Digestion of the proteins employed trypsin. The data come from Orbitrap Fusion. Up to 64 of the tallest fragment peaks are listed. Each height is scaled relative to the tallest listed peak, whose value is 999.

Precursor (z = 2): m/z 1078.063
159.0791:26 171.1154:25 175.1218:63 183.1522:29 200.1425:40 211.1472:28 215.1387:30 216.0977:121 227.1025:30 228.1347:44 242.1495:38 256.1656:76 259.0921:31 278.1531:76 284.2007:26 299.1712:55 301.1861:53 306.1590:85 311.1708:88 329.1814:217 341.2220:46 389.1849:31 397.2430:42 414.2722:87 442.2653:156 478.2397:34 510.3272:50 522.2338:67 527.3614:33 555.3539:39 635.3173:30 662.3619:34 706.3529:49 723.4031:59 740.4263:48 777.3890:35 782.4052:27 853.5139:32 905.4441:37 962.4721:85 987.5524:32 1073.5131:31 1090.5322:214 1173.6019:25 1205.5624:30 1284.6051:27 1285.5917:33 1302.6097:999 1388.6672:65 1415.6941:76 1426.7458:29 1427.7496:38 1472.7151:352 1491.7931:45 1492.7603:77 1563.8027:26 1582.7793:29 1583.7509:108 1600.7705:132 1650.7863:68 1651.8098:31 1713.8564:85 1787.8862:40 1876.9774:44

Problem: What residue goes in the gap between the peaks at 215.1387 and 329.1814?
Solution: The gap comes to 114.0427. The residue that fits is asparagine (N), residue mass 114.0429.

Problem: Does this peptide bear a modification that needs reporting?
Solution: None.

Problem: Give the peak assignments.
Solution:
306.1590,y2 +MR
522.2338,y4 +SE
635.3173,y5 +L
706.3529,y6 +A
777.3890,y7 +A
905.4441,y9 +GA
962.4721,y10 +G
1090.5322,y11 +Q
1205.5624,y12 +D
1302.6097,y13 +P
1415.6941,y14 +L
1472.7151,y15 +G
1600.7705,y16 +Q
1713.8564,y17 +L
215.1387,b2 +LT
329.1814,b3 +N
442.2653,b4 +L
555.3539,b5 +L
740.4263,b7 +QG
853.5139,b8 +L
1284.6051,y13-H2O
1285.5917,y13-NH3
1583.7509,y16-NH3
311.1708,b3-H2O
723.4031,b7-NH3
301.1861,a3
414.2722,a4
216.0977,int TN
228.1347,int NL
242.1495,int LQ
256.1656,int AAL
299.1712,int LQG

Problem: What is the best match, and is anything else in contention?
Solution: LTNLLQGLPDQGGAAALSEMR, probability 99%

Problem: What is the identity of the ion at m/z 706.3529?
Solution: The signal at m/z 706.3529 is annotated y6: the last 6 residues (ALSEMR), charge 1+.